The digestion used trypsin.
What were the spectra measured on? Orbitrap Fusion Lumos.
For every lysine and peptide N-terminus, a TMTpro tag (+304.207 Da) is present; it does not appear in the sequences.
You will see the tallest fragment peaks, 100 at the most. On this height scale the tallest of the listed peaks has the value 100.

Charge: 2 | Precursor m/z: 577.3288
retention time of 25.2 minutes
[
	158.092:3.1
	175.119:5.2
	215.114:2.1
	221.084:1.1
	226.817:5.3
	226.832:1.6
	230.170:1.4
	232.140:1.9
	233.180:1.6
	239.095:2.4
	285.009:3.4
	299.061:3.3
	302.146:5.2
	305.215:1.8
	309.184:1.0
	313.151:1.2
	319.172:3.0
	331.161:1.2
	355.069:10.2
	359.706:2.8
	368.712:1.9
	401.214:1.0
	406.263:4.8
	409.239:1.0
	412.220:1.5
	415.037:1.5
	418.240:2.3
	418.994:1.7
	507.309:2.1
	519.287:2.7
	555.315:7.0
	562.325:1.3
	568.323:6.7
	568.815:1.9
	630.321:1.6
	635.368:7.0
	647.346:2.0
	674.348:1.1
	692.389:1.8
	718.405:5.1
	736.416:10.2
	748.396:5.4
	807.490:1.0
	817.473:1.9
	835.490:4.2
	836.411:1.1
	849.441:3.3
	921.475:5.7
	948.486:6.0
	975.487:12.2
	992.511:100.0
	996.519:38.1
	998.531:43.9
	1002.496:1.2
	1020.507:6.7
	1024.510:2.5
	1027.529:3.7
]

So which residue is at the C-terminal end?
R = arginine.

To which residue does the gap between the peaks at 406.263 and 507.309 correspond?
The match is threonine (T): gap 101.046, residue mass 101.048.

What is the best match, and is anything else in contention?
TTQTVSGR
Assignment confidence: confident, 99%
Runners-up: -

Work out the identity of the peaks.
158.092  y1-NH3
175.119  y1
215.114  y2-NH3
232.140  y2
302.146  y3-NH3
305.215  tag ion
313.151  int(TQT-H2O)
319.172  y3
331.161  int(TQT)
401.214  y4-NH3
406.263  b1
418.240  y4
507.309  b2
519.287  y5
568.323  p-H2O^2
568.815  p-NH3^2
630.321  y6-NH3
635.368  b3
647.346  y6
718.405  b4-H2O
736.416  b4
748.396  y7
807.490  a5
817.473  b5-H2O
835.490  b5